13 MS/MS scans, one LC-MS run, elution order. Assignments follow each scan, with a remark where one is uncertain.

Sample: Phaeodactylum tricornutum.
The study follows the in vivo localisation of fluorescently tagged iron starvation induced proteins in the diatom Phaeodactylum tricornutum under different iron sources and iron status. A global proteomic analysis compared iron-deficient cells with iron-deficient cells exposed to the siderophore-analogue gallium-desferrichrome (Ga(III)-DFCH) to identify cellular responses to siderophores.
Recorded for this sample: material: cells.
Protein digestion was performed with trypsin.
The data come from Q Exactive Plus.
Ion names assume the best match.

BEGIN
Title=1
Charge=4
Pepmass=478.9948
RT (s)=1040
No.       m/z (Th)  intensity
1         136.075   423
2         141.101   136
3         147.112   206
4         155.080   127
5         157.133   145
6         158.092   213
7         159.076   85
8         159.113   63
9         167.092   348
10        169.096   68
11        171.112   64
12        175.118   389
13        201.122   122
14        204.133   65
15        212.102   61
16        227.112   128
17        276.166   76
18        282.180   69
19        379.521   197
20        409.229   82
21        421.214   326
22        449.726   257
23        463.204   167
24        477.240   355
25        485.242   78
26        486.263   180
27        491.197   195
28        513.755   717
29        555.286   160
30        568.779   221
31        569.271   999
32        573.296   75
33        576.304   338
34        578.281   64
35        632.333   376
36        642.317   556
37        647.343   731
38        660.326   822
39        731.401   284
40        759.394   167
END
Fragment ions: 569.271 y11-NH3++ | 660.326 b6 | 647.343 y6 | 513.755 y10++ | 642.317 b6-H2O | 175.118 y1 | 632.333 a6 | 477.240 y4 | 576.304 y5 | 421.214 y7++ | 731.401 a7 | 449.726 y8++ | 568.779 y11-H2O++ | 158.092 y1-NH3 | 486.263 b4 | 759.394 b7 | 555.286 b5-H2O | 227.112 b2-NH3 | 485.242 y9++ | 276.166 y2 | 573.296 b5 | 171.112 AV internal
First choice: SRLESSVQGAGH(+57.02)AVSNTR, probability 90%
Precursor error: -0.5 ppm
Backbone bonds with an ion: 13 of 17

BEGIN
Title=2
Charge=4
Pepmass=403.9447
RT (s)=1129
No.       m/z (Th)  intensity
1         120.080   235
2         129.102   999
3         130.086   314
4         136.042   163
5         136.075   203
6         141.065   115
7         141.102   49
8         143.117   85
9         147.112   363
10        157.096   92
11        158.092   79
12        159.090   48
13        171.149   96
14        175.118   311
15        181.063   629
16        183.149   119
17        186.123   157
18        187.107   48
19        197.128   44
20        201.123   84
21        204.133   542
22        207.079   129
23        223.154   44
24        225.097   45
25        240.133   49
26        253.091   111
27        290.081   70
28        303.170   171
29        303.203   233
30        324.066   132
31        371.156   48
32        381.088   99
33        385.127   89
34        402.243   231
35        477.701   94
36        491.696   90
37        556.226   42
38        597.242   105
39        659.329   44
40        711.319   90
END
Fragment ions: 129.102 y1-H2O | 204.133 y2 | 147.112 y1 | 130.086 y1-NH3 | 303.203 y3 | 136.042 a1 | 186.123 y2-H2O | 324.066 b2 | 597.242 b11-H2O++ | 381.088 b3 | 491.696 b8++ | 187.107 y2-NH3
First choice: M(+31.99)C(+57.02)GVDHIHAGTVVGK, probability 40%

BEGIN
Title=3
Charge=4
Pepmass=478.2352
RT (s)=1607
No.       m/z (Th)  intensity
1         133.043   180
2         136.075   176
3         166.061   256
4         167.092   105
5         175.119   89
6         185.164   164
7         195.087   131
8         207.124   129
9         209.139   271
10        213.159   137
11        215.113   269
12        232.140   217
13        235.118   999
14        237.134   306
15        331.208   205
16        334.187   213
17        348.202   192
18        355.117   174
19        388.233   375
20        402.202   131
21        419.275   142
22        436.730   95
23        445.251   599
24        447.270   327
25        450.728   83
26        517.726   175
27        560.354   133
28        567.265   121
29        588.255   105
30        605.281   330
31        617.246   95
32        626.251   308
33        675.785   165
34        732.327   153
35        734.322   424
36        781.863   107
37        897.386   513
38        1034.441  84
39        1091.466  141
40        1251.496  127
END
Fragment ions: none made
First choice: no reliable match

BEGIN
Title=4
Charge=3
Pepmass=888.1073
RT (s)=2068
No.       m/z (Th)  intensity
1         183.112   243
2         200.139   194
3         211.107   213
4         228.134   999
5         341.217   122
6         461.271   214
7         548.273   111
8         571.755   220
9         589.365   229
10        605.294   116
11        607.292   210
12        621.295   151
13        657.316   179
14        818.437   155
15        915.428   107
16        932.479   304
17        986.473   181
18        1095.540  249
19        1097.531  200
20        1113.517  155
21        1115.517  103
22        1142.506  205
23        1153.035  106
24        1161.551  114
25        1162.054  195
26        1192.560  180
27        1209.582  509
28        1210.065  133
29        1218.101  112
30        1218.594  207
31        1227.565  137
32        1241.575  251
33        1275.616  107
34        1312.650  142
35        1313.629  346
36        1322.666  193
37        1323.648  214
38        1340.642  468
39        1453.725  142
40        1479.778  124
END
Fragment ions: 228.134 b2 | 1209.582 y10 | 1340.642 b11 | 932.479 y8 | 1241.575 b10 | 1095.540 y9 | 589.365 y5 | 571.755 b9++ | 461.271 y4 | 211.107 b2-NH3 | 1218.594 y20++ 13C | 1142.506 b9 | 1162.054 y19++ 13C | 200.139 a2 | 1322.666 y11 | 1192.560 y10-NH3 | 818.437 y7 | 621.295 b10++ | 1312.650 a11 | 1453.725 b12 | 341.217 b3 | 605.294 y10++ | 1161.551 y19++ | 1218.101 y20++ | 548.273 y9++ | 1153.035 y19-NH3++
First choice: LNLEDNDRD(+57.02)VVINYNNDKTNVK, probability 20%; alternatively LNLEDND(+57.02)RDVVINYNNDKTNVK, probability 20%; alternatively LNLED(+57.02)NDRDVVINYNNDKTNVK, probability 20%; alternatively LNLE(+57.02)DNDRDVVINYNNDKTNVK, probability 20%

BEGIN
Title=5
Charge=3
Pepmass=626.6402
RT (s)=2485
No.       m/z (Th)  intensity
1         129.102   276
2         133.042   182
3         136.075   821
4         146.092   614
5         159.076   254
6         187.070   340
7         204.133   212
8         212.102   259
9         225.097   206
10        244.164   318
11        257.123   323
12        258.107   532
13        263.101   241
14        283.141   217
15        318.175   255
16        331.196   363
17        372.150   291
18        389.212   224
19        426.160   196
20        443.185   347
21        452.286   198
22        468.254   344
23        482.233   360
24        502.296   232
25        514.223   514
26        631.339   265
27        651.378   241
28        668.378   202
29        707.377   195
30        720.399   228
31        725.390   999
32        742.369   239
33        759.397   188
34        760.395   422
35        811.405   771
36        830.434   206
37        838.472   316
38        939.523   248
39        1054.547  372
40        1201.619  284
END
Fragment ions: 725.390 y7 | 136.075 Imm-Y | 258.107 DAA internal | 514.223 b5 | 1054.547 y10 | 331.196 y3 | 443.185 b4 | 468.254 y4 | 187.070 DA internal | 257.123 b2 | 244.164 y2 | 838.472 y8 | 372.150 b3 | 1201.619 y11 | 129.102 y1-H2O | 159.076 GT internal | 939.523 y9 | 263.101 FD internal | 225.097 HS internal | 426.160 b4-NH3 | 707.377 y7-H2O
First choice: (+57.02)-AQDAAYFDTLGTVHSPK, probability 70%

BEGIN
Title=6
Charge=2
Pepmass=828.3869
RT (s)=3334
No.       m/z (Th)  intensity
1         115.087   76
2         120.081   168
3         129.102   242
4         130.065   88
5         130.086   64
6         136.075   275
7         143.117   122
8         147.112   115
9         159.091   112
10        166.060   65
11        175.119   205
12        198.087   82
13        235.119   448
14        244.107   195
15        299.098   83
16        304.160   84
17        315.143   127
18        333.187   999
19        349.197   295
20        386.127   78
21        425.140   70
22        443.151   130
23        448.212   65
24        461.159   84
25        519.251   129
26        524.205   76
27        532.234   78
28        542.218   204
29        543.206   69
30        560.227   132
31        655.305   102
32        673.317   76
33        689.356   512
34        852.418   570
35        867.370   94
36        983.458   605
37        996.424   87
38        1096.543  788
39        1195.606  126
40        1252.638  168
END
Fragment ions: none made
First choice: no reliable match

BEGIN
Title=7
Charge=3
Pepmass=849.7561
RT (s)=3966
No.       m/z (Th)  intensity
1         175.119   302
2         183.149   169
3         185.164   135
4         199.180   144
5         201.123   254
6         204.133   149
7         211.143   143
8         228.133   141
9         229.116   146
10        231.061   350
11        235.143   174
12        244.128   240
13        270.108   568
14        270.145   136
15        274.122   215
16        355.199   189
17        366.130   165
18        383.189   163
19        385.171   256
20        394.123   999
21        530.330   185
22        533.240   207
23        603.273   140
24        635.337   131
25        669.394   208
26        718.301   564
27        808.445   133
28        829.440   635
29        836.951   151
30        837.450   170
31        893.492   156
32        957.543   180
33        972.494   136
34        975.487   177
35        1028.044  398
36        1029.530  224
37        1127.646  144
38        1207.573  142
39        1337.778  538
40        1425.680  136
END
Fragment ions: none made
First choice: no reliable match

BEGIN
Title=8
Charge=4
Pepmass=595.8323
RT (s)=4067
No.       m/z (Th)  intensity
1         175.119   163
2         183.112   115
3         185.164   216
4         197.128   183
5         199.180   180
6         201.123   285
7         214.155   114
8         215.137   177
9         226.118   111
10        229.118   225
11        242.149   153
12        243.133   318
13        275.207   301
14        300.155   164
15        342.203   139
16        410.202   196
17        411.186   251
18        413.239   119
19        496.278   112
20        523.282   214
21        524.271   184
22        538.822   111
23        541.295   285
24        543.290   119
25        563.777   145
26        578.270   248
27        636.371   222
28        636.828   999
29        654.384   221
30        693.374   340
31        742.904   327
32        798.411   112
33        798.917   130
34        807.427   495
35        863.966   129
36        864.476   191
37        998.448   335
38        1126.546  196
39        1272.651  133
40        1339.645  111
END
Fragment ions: 636.828 y10++ | 807.427 y13++ | 693.374 y11++ | 742.904 y12++ | 243.133 IE internal | 275.207 y2 | 541.295 b5 | 201.123 DL-CO internal | 411.186 b4-NH3 | 229.118 DL internal | 636.371 b6-H2O | 654.384 b6 | 523.282 b5-H2O | 410.202 b4-H2O | 524.271 b5-NH3 | 215.137 IE-CO internal | 300.155 LAD internal | 242.149 b2 | 342.203 DLI internal | 1272.651 y10 | 798.917 y13-NH3++ | 863.966 y14++ | 543.290 TRLD(+57.02) internal | 413.239 LADL internal | 214.155 a2
First choice: QLADLIIEVLPTRLD(+57.02)QDDKK, probability 10%; alternatively QLADLIIEVLPTRLDQD(+57.02)DKK, probability 10%; alternatively QLADLIIEVLPTRLDQDD(+57.02)KK, probability 10%

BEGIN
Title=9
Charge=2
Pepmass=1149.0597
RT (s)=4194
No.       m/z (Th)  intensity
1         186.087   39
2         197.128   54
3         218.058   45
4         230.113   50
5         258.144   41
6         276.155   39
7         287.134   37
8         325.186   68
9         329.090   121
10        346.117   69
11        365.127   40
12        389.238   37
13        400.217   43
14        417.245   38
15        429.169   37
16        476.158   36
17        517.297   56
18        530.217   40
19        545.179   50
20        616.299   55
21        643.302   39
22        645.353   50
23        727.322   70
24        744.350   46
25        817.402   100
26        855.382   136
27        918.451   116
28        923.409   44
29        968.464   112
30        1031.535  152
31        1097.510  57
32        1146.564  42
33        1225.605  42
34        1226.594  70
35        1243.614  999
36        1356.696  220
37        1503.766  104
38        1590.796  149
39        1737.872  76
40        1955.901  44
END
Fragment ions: 1243.614 y10 | 1356.696 y11 | 1031.535 y8 | 1590.796 y13 | 918.451 y7 | 1503.766 y12 | 817.402 y6 | 1737.872 y14 | 1226.594 y10-NH3 | 727.322 PDLTD(+57.02)Q internal | 346.117 QGC(+57.02) internal | 325.186 b3-H2O | 517.297 y4 | 197.128 b2-H2O | 230.113 TQ internal | 645.353 y5 | 218.058 GC(+57.02) internal | 923.409 b8-H2O | 400.217 b4 | 1225.605 y10-H2O | 1146.564 y9 | 258.144 y2-H2O | 530.217 TD(+57.02)QQ internal | 365.127 GC(+57.02)F internal | 186.087 QG internal | 276.155 y2 | 429.169 D(+57.02)QQ internal | 389.238 y3 | 287.134 TQG internal
First choice: LTQGC(+57.02)FSFLPDLTD(+57.02)QQIEK, probability 90%
Precursor error: +0.1 ppm
Backbone bonds with an ion: 14 of 18

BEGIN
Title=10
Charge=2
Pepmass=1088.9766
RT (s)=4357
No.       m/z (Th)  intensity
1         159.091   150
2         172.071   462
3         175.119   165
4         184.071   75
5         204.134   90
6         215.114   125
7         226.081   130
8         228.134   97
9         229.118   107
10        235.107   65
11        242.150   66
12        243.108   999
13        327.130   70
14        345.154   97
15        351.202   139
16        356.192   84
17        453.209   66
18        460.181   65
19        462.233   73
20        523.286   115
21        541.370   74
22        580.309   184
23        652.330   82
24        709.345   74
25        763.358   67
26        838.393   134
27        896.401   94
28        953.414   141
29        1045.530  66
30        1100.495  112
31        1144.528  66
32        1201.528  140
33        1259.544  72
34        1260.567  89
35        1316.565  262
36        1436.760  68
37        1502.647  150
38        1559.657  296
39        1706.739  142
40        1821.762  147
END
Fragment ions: none made
First choice: unidentified

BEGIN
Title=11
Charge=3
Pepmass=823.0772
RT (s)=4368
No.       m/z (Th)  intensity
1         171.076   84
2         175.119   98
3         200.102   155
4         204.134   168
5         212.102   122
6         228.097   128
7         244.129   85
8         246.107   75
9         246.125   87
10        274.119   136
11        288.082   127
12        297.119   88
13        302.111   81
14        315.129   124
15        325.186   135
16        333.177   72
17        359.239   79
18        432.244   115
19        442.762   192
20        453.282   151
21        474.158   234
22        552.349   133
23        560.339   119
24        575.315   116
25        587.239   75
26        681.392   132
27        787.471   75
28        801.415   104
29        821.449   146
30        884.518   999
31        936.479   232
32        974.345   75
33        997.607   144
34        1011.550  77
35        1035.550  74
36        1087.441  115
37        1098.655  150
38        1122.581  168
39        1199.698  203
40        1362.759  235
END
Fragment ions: 884.518 y8 | 1362.759 y12 | 474.158 WD(+57.02)D internal | 1199.698 y11 | 442.762 y8++ | 204.134 y2 | 453.282 PNLK internal | 1098.655 y10 | 997.607 y9 | 274.119 SW internal | 325.186 LPN internal | 552.349 PNLKV internal | 681.392 PNLKVE internal | 228.097 b3-H2O | 288.082 D(+57.02)D internal | 315.129 b4-H2O | 212.102 PN internal | 560.339 y5 | 432.244 y4 | 1087.441 b9-H2O | 246.125 SW-CO internal | 302.111 DW internal | 787.471 y7 | 246.107 b3 | 333.177 y3
First choice: SGTSWD(+57.02)DWLYTTLPNLKVEGK, probability 35%; alternatively SGTSWDD(+57.02)WLYTTLPNLKVEGK, probability 35%

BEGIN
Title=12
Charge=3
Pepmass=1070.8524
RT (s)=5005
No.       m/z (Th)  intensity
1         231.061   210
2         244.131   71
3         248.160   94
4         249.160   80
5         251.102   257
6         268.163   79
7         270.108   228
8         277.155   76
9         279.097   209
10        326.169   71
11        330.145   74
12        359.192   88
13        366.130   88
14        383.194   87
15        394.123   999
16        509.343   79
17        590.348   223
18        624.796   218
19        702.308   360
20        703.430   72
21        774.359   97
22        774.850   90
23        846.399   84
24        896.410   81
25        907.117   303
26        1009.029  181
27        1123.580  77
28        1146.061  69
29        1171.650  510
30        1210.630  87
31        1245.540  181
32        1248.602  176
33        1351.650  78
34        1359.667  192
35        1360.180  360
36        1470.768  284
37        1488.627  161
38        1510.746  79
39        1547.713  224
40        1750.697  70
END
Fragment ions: 394.123 b3 | 1171.650 y10 | 1360.180 y25++ 13C | 1470.768 y13 | 251.102 DY-CO internal | 270.108 PGD internal | 590.348 y5 | 231.061 b2 | 279.097 DY internal | 1359.667 y25++ | 1245.540 b23-H2O++ | 248.160 y2 | 359.192 y3-NH3 | 366.130 a3 | 383.194 PGDL internal | 509.343 PLGLK internal | 268.163 PLG internal | 703.430 y6
First choice: DDYVPGDLGFDPLGLKPSDPEELITLQTK plus a calcium ion in place of two protons (+37.947 Da), site not determined, probability 40%

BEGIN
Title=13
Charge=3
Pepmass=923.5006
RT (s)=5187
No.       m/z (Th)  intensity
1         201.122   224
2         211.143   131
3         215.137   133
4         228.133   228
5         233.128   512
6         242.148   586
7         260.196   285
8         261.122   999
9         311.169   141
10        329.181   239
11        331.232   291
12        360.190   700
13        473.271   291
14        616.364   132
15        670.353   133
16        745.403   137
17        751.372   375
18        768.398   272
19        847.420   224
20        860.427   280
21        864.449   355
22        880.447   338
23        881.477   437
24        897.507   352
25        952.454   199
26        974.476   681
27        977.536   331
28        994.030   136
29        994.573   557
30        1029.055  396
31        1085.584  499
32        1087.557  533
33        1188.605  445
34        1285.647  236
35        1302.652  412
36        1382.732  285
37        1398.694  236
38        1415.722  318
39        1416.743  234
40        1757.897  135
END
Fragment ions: 261.122 PY internal | 360.190 PYV internal | 974.476 y8 | 242.148 b2 | 994.573 b9 | 1087.557 y9 | 233.128 PY-CO internal | 1188.605 y10 | 881.477 b8 | 1302.652 y11 | 751.372 b7-NH3 | 864.449 b8-NH3 | 977.536 b9-NH3 | 1415.722 y12 | 473.271 IPYV internal | 331.232 y3 | 260.196 y2 | 860.427 y7 | 768.398 b7 | 329.181 LNT internal | 1398.694 y12-NH3 | 228.133 QV internal | 311.169 LNT-H2O internal | 745.403 y6 | 1757.897 y15-NH3 | 215.137 TL internal | 616.364 y5 | 211.143 IP internal
First choice: LQVNNQALIPYVLNTLNDED(+57.02)LALK, probability 70%